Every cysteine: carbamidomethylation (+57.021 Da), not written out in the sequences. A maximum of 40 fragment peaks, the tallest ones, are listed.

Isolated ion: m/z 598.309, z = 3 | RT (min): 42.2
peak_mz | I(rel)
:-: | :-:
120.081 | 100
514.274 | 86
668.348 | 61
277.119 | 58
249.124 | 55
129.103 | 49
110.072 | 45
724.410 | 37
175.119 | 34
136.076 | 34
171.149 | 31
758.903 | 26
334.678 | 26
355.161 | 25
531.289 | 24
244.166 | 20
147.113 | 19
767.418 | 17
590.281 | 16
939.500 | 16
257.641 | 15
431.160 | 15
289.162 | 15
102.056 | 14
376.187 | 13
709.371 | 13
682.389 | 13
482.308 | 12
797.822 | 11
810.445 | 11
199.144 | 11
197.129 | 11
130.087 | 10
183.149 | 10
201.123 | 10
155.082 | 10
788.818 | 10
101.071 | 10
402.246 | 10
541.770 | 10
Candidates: {"FEVVNQHNTPIPQGGR": "90%"}
Molecular formula: C78H121N25O24; Calculated mass: 1791.9016 Da; Organism: Homo sapiens; Observed mass: 1791.905 Da; Residues whose order the peaks leave open: F1-E2, V4-H7, N8-T9, P10-I11, P12-Q13
Fragment assignments: imm. F = 120.081; y5+ = 514.274; b2+ = 277.119; a2+ = 249.124; imm. H = 110.072; y7+ = 724.410; y1+ = 175.119; internal VV-CO = 171.149; y14++ = 758.903; y9+ = 939.500; y5++ = 257.641; y3+ = 289.162; imm. E = 102.056; b3+ = 376.187; y13++ = 709.371; internal VV = 199.144; imm. Q = 101.071

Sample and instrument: Species sampled: Homo sapiens. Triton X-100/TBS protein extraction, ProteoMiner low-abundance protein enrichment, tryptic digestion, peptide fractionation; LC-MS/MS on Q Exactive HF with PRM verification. Dissociation method: HCD.